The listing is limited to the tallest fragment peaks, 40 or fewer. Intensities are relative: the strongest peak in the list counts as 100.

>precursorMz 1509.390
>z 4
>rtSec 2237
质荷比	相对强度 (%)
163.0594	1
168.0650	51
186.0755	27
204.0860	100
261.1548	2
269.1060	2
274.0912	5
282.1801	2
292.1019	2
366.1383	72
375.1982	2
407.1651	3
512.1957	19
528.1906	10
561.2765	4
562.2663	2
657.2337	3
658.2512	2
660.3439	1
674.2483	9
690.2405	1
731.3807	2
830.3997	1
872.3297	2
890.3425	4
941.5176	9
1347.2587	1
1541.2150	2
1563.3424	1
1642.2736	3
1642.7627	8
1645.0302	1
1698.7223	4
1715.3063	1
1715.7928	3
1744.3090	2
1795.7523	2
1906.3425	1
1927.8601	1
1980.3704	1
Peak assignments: -
Leading candidate: no reliable match
Measured neutral mass: 6033.531 Da

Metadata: Peptides were generated by digestion with trypsin. Which fragmentation method? HCD.